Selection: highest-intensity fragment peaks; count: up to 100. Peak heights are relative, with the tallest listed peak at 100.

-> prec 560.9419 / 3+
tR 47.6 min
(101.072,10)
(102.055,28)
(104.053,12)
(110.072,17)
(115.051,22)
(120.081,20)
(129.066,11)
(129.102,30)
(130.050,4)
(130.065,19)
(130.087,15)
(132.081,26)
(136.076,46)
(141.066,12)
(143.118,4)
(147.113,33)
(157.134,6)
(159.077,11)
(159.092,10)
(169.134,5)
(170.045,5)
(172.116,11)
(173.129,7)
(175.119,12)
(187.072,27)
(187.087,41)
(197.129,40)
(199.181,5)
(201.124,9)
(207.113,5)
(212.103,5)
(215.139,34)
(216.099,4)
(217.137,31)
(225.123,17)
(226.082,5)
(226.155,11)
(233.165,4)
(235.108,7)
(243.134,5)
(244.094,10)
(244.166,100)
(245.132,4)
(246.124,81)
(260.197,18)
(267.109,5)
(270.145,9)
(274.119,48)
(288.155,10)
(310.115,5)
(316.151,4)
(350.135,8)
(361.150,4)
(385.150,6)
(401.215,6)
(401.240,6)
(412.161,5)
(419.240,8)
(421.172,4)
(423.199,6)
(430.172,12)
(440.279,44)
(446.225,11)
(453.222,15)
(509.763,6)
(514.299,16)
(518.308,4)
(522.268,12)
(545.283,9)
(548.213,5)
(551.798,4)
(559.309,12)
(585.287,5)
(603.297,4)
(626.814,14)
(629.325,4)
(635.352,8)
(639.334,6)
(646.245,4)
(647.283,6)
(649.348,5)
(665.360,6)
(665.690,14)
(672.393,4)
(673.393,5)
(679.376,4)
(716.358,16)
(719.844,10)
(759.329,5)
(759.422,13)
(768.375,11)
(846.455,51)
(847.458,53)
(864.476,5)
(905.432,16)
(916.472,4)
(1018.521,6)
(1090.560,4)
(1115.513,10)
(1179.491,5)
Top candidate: ELGEYALHEYTEVK
Confidence: 0.99
Close rivals: n/a
Modified residues: none
Formula: C76H113N17O26
Precursor error: -0.2 ppm
Cleavages seen: 8 of 13
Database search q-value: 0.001
Precursor neutral mass: 1679.804 Da
Order not fixed by the main ion series: E1-L2, G3-E4, Y10-V13
Ions assigned:
- 147.113: y1
- 639.334: y5
- 768.375: y6
- 905.432: y7
- 453.222: y7++
- 1018.521: y8
- 509.763: y8++
- 545.283: y9++
- 626.814: y10++
- 719.844: y12++
- 243.134: b2
- 129.102: y1-H2O
- 130.087: y1-NH3
- 225.123: b2-H2O
- 102.055: a1
- 215.139: a2
- 350.135: internal GEY
- 412.161: internal HEY-H2O
- 421.172: internal GEYA
- 430.172: internal HEY
- 110.072: imm. H
- 136.076: imm. Y

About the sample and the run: Protease used: trypsin. Tandem mass spectra were obtained on Q Exactive HF.